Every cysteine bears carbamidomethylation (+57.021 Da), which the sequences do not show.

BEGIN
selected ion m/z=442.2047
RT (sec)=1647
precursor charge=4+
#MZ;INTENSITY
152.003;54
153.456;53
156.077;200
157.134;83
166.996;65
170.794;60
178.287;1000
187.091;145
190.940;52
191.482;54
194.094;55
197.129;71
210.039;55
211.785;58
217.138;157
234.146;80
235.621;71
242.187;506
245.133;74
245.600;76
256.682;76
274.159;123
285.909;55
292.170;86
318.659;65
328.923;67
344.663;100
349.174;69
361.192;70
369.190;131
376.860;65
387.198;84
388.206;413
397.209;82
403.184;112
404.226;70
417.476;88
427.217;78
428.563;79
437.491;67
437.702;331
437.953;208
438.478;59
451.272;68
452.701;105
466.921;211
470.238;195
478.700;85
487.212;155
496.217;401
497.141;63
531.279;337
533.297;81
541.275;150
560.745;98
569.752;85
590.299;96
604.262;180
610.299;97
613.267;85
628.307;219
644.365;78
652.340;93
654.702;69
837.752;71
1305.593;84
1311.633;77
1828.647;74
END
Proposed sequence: LHHANDTDSFSATNVH
Match probability: 99%
Modified residues: none
Molecular formula: C74H108N24O27
Matched intensity: 37%
Organism: Escherichia coli
Observed mass: 1764.790 Da
Order not shown by the fragments: L1-H3, A4-D6, T7-D8, N14-V15
Explained peaks:
156.077,y1
235.621,y4++
344.663,b6++
369.190,y3
388.206,b3
437.702,p-H2O++++
437.953,p-H2O++++ M+1
452.701,b8++
470.238,y4
487.212,b9-H2O++
496.217,b9++
541.275,y5
560.745,b10-H2O++
569.752,b10++
604.262,b11-H2O++
610.299,y6-H2O
613.267,b11++
628.307,y6

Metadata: Sampled organism(s): Escherichia coli. Sample details: fraction: peptide SEC fraction 10. Cleavage enzyme: trypsin. Measured on Orbitrap Fusion Lumos (HCD).